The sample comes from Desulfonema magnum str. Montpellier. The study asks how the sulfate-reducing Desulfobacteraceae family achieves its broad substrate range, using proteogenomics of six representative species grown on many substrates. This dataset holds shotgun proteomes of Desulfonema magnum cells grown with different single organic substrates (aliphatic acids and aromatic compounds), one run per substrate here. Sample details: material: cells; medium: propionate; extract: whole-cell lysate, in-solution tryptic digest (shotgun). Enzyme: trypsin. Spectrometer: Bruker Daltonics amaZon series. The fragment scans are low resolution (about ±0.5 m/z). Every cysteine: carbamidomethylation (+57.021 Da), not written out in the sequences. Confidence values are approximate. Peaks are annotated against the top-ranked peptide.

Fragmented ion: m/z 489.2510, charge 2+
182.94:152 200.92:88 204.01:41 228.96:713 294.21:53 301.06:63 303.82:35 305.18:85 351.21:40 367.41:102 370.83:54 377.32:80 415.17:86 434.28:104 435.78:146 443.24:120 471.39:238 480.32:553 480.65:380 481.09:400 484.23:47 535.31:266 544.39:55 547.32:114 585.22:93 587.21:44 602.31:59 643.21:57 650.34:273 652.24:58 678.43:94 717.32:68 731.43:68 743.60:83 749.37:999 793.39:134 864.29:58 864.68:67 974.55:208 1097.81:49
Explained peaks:
ion	m/z
y7	749.37
b2	228.96
precursor-18(2+)	480.32
y6	650.34
y5	535.31
b4	443.24
y4	434.28
y3	305.18
y7-18	731.43
y8	864.29
b5	544.39
Sequence: IDVDTETGK
Posterior probability: 99%
Runners-up: n/a
Modifications: none | Formula: C40H68N10O18 | Mass error: +16.5 ppm | Bond coverage: 6 of 8 | From protein: Formate-tetrahydrofolate ligase (fhs, A0A975BTN9) | Protein positions: 574-582 | Organism: Desulfonema magnum | Residues the ladder does not order: T7-K9